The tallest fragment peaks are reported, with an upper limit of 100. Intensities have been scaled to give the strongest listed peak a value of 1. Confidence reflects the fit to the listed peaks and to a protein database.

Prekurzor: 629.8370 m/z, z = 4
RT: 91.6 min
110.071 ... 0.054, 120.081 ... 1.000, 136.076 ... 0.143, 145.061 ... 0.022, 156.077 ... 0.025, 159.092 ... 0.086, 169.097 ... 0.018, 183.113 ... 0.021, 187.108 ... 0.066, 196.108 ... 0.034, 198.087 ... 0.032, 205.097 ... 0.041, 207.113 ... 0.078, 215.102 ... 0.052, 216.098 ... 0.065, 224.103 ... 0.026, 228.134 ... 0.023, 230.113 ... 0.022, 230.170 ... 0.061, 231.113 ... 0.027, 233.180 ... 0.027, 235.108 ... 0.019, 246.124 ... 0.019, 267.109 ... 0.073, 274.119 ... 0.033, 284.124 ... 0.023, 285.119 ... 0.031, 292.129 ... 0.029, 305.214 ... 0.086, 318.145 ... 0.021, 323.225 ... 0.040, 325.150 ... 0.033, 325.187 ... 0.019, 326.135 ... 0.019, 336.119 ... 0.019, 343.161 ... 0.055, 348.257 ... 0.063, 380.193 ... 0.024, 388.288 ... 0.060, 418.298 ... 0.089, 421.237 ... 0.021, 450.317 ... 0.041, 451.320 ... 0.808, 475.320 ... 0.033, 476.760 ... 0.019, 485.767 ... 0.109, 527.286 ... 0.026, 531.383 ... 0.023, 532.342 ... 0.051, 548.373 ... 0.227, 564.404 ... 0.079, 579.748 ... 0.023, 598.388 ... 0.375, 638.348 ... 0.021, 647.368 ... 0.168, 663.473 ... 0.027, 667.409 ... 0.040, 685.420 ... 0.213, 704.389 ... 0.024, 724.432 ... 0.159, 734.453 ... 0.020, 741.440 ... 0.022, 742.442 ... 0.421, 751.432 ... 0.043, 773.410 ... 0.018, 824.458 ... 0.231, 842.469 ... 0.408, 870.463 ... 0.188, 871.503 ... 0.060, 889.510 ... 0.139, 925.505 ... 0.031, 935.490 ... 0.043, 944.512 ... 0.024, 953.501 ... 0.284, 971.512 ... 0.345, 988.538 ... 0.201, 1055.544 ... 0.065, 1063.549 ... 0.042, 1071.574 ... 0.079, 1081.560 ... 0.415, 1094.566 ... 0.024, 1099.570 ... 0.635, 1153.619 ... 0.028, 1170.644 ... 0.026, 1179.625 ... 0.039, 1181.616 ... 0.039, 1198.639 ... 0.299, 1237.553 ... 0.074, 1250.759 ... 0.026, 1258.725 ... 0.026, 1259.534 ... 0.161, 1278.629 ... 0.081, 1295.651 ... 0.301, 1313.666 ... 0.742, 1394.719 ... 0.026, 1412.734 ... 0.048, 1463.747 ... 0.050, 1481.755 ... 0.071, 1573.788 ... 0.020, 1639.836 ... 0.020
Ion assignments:
* 120.081 = F immonium
* 145.061 = internal GS
* 169.097 = internal VS-H2O
* 187.108 = internal VS
* 198.087 = internal SQ-H2O
* 205.097 = internal FG
* 207.113 = internal SF-CO
* 215.102 = internal VD
* 216.098 = internal SQ
* 224.103 = internal GS(-h2o)P
* 228.134 = internal QV
* 230.113 = internal TQ
* 235.108 = internal SF
* 274.119 = internal FGS-H2O
* 292.129 = internal FGS
* 305.214 = intact tag
* 325.150 = internal GS(-h2o)PT
* 343.161 = internal QVD
* 418.298 = b1
* 451.320 = y1
* 475.320 = b2
* 532.342 = b3
* 598.388 = y2
* 647.368 = b4
* 667.409 = y3-H2O
* 685.420 = y3
* 704.389 = b5
* 724.432 = y4-H2O
* 742.442 = y4
* 773.410 = b6
* 842.469 = a7
* 870.463 = b7
* 871.503 = y5-H2O
* 889.510 = y5
* 935.490 = y15^2
* 953.501 = b8-H2O
* 971.512 = b8
* 1071.574 = a9
* 1081.560 = b9-H2O
* 1099.570 = b9
* 1170.644 = a10
* 1181.616 = b10-NH3
* 1198.639 = b10
* 1295.651 = b11-H2O
* 1313.666 = b11
* 1394.719 = b12-H2O
* 1412.734 = b12
* 1481.755 = b13-H2O
Peptide candidates:
- (tmtpro)-LGGDGS(-h2o)PTQVDVSQFGSFK(tmtpro): likely, 80%
- (tmtpro)-LGGDGSPT(-h2o)QVDVSQFGSFK(tmtpro): long shot, 5%
Source protein: Microtubule-associated protein 1B (Map1b, P15205) | Position in protein: 1489-1507 | Protein's organism: Rattus norvegicus | Precursor neutral mass: 2515.319 Da

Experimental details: The biological material was derived from Rattus norvegicus. Sample details: material: hippocampus; time: young adult (8 weeks old at start); tmt mix: ethanol gavage and water gavage rats; fraction: 24. The proteins underwent trypsin digestion. Mass spectrometer used: Q Exactive HF.